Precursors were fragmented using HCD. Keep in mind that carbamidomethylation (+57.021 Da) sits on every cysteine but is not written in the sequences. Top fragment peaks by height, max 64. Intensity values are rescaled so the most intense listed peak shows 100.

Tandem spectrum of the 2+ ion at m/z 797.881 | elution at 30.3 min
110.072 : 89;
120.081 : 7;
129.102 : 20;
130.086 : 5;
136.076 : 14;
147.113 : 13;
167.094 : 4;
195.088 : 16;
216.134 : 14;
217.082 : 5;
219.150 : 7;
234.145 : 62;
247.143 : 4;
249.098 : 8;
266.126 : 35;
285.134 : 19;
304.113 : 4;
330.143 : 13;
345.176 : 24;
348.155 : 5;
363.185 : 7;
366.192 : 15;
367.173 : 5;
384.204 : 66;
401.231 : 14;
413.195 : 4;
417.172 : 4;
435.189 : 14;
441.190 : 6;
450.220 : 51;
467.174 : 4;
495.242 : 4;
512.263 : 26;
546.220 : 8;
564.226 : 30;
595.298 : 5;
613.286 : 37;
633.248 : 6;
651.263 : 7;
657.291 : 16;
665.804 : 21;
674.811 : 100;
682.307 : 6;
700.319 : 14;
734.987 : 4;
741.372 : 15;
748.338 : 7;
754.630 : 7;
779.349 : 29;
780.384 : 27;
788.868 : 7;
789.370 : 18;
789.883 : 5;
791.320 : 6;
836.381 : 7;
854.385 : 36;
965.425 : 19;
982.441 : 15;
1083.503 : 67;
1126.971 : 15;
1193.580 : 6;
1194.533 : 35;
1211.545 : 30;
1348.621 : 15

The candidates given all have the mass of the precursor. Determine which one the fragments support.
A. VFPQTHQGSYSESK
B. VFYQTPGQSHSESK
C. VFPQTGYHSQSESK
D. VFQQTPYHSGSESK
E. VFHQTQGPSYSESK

Final answer: E, VFHQTQGPSYSESK.

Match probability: 99%
Interpreted peaks: 674.81 (y12^2+); 110.07 (immonium H); 1083.50 (y10); 384.20 (b3); 234.15 (y2); 450.22 (y4); 613.29 (y5); 854.39 (y8); 1194.53 (y11-17); 266.13 (int(HQ)); 1211.55 (y11); 779.35 (y7-18); 780.38 (b7-18); 512.26 (b4); 345.18 (y3-18); 665.80 (y12-18^2+); 129.10 (y1-18); 965.43 (y9-17); 285.13 (int(FH)); 789.37 (precursor-17^2+); 982.44 (y9); 741.37 (b6); 1348.62 (y12); 366.19 (b3-18); 216.13 (y2-18); 435.19 (int(PSYS)); 136.08 (immonium Y); 700.32 (y6); 147.11 (y1); 330.14 (int(PSY-18)); 651.26 (int(PSYSES)); 363.19 (y3); 788.87 (precursor-18^2+); 836.38 (y8-18); 748.34 (y13^2+); 219.15 (a2); 120.08 (immonium F); 682.31 (y6-18); 217.08 (int(SE)); 595.30 (b5-18); 367.17 (int(HQT)); 348.16 (int(PSY)); 130.09 (y1-17); 413.20 (int(FHQ)); 304.11 (int(SES)); 247.14 (b2); 495.24 (b4-17)